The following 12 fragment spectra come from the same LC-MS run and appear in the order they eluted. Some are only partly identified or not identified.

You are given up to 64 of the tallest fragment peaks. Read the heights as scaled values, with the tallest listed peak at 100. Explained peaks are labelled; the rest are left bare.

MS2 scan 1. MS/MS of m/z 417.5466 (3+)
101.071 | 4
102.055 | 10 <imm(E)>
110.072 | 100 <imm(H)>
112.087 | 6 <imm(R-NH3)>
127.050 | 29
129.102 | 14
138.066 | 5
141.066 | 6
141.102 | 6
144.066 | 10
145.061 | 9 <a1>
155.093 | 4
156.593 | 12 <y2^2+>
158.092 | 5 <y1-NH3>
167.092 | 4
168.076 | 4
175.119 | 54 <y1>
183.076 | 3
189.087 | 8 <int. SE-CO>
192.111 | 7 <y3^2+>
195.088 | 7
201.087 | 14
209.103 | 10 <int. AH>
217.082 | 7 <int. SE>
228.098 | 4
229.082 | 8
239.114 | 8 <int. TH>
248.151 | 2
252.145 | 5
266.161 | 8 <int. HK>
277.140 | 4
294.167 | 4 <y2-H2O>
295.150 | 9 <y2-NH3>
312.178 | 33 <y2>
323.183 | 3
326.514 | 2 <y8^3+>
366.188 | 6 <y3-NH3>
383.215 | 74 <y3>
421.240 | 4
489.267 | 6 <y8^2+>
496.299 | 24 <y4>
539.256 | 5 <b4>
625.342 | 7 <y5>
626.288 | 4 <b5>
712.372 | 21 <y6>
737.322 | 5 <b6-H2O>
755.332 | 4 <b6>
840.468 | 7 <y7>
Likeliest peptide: (cam)-DTHKSEIAHR - favoured / DTH(cam)KSEIAHR - outside chance
Too few site-determining ions to place the modification firmly.

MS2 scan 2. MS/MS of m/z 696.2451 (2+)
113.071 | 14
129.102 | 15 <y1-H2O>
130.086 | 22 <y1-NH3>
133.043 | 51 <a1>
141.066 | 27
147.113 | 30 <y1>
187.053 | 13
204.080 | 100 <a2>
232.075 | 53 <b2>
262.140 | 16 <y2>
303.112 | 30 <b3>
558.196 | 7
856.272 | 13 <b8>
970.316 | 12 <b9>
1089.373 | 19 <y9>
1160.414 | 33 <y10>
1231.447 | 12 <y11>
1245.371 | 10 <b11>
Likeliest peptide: C(cam)AADESAENC(cam)DK with a sodium ion in place of a proton (+21.982 Da); the site is not settled - probable

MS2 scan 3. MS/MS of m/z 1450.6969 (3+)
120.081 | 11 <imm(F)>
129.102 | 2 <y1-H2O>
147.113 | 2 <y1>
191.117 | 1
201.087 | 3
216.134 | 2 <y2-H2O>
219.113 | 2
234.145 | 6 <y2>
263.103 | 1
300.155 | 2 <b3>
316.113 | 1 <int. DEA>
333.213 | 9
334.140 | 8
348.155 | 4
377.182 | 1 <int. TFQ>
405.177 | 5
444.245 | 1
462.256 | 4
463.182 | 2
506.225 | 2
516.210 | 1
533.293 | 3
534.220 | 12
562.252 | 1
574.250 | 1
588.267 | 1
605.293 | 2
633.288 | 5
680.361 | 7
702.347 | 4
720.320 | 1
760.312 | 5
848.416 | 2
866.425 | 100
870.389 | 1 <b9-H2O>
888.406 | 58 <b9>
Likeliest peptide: EVASGTQSQVGEDEAVPEPKEISPVPSTFQPQEENKEHSK as its M+1 isotope - uncertain

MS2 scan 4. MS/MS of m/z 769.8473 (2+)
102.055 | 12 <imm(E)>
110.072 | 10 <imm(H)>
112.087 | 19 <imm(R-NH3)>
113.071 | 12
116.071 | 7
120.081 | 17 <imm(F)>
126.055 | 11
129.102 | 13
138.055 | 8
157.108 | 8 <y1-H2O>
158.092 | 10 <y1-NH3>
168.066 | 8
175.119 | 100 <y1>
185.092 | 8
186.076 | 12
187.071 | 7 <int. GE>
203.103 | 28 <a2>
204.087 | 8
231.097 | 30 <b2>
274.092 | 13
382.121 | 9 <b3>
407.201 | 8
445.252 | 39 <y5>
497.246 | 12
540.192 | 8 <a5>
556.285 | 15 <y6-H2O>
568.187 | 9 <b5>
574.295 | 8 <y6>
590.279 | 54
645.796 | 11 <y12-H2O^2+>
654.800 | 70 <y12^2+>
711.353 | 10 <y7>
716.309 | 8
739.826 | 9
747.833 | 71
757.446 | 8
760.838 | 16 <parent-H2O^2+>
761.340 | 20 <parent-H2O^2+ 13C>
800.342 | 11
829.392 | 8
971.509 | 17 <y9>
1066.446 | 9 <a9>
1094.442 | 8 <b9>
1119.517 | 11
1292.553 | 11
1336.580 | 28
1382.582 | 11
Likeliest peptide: TEEGEFLHEGGGVR and a sodium ion in place of a proton (+21.982 Da), position not fixed by the fragments - probable

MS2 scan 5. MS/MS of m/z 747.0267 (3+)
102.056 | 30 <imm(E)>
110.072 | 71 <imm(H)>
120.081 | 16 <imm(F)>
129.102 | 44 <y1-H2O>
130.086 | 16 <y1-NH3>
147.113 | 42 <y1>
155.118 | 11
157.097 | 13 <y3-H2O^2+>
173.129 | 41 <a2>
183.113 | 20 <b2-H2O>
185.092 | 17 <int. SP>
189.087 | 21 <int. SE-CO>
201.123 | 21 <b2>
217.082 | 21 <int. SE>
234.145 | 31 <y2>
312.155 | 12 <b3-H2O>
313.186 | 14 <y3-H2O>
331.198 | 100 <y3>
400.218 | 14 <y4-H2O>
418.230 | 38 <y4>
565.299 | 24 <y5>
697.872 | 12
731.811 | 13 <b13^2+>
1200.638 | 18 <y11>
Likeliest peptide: LSEENEEAHHTANLVFSPSK - probable

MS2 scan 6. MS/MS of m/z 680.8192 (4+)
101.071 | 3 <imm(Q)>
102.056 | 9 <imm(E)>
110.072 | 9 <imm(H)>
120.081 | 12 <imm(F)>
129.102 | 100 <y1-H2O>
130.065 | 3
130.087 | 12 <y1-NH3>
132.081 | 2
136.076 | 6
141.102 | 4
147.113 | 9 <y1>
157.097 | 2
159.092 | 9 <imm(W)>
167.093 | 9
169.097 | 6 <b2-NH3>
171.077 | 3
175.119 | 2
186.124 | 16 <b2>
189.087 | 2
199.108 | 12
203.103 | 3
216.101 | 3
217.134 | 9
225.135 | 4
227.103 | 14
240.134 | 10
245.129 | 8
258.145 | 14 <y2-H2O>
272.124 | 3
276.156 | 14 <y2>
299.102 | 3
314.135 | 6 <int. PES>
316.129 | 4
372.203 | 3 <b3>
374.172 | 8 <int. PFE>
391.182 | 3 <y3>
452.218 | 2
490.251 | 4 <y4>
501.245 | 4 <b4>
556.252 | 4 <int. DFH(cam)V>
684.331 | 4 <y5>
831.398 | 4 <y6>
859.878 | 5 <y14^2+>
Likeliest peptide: GKWEKPFEPESTTEQDFH(cam)VDEK - uncertain

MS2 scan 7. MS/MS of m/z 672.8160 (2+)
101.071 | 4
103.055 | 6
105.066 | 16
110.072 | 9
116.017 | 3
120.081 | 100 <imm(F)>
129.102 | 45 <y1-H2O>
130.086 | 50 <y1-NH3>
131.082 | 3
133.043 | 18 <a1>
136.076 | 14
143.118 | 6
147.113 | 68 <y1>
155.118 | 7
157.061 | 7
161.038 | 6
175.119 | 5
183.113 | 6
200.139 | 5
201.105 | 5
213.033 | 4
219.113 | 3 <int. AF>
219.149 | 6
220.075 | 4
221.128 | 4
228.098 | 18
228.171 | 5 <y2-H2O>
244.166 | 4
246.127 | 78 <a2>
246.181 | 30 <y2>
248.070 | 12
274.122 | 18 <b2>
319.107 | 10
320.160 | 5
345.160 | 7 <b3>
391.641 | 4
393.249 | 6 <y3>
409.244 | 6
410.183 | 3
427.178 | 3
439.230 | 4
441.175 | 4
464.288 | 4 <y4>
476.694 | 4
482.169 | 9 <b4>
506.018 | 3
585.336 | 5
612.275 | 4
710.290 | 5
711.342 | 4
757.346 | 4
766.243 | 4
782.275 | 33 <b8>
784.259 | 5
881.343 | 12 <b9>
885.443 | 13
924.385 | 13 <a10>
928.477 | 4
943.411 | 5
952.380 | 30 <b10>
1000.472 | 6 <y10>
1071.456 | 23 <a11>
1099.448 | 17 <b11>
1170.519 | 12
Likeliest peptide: C(cam)LADGAGDVAFVK, carrying a sodium ion in place of a proton (+21.982 Da) at an undetermined site - probable

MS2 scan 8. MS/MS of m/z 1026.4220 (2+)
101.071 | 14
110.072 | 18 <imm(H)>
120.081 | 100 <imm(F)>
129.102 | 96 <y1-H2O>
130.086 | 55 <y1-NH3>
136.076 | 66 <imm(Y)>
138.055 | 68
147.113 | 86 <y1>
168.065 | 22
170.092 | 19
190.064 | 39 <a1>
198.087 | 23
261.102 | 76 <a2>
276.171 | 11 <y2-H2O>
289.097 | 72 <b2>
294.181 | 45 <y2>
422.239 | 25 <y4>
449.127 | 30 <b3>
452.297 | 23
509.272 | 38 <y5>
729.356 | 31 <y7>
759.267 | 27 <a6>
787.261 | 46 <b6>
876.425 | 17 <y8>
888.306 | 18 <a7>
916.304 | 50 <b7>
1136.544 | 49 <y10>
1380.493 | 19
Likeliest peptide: (cam)-C(cam)AC(cam)SNHEPYFGYSGAFK - favoured

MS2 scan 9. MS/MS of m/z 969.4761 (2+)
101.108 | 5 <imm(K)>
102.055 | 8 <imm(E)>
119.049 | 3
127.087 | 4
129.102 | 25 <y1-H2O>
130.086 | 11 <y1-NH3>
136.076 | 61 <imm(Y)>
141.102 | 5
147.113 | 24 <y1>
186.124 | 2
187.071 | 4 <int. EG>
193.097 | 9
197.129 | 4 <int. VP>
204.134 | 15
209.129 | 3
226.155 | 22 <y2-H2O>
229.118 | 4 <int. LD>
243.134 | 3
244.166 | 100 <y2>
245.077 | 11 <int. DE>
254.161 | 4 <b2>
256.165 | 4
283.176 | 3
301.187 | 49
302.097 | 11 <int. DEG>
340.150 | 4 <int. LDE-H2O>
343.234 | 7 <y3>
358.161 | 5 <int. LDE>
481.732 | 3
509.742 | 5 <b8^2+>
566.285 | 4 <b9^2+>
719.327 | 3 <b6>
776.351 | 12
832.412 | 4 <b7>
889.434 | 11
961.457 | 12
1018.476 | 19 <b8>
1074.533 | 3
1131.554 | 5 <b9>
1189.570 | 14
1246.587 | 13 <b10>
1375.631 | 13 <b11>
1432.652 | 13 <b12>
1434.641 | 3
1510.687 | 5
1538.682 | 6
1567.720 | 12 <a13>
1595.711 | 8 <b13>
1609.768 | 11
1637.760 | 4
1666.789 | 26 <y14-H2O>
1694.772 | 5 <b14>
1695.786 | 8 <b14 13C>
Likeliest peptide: RPC(cam)FSALE(cam)LDEGYVPK - uncertain / (cam)-RPC(cam)FSALELDEGYVPK - outside chance
Too few site-determining ions to place the modification firmly.

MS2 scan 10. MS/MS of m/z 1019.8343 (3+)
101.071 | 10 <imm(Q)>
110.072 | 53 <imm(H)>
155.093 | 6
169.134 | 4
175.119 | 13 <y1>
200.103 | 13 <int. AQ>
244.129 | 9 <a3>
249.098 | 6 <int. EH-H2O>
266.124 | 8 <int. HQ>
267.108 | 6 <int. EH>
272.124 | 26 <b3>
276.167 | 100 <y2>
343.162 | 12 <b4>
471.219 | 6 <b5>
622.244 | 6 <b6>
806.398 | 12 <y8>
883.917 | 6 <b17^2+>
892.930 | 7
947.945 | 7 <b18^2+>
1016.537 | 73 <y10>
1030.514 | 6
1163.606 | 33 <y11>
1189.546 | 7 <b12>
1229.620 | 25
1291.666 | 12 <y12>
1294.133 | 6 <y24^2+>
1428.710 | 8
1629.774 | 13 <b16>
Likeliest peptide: DGVAQEPVQVGSPTIEHQFPLGAVTSDTR with a sodium ion in place of a proton (+21.982 Da) (unlocalised) - uncertain

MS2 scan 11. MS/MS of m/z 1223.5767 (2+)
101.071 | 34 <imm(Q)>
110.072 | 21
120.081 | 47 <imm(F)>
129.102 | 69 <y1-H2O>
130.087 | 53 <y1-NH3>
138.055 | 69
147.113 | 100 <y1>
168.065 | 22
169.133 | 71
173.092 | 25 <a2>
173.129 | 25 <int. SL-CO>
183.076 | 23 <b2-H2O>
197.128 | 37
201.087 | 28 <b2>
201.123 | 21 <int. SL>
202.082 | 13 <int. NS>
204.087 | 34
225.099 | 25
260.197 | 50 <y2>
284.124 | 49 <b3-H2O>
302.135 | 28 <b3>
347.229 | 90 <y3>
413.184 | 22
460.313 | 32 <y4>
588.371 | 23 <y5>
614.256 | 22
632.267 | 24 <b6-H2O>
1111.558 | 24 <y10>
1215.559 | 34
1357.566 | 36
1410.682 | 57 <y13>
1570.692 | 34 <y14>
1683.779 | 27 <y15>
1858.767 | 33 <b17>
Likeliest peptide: EATFNSLLC(cam)PSDAEVSDQLSLK with a sodium ion in place of a proton (+21.982 Da); the site is not settled - probable

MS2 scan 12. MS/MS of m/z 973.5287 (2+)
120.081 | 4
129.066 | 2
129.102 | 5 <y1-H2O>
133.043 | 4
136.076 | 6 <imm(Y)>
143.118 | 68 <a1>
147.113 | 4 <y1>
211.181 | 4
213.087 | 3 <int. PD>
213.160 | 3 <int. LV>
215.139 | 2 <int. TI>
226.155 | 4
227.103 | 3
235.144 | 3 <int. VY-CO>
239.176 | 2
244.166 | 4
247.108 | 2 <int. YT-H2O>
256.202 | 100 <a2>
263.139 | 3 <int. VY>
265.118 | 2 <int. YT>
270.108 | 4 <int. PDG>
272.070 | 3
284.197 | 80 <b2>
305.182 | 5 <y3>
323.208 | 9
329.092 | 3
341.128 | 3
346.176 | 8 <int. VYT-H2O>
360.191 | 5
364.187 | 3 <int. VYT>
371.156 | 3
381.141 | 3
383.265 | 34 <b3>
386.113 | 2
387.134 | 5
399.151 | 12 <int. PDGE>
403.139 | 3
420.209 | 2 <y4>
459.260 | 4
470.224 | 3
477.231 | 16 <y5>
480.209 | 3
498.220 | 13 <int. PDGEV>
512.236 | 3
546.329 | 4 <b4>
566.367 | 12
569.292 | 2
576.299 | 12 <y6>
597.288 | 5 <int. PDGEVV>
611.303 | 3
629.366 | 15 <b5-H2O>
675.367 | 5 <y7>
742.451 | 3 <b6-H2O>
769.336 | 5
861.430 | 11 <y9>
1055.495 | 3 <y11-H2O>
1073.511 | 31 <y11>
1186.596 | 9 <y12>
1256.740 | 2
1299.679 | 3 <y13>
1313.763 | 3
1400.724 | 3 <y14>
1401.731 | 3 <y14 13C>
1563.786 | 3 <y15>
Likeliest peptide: (cam)-LLVYTILPDGEVVGDSAK - favoured

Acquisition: The sample originates from Equus caballus. Sample details: material: synovial fluid; extract: native (no depletion). enzyme=trypsin. Which instrument? Q Exactive.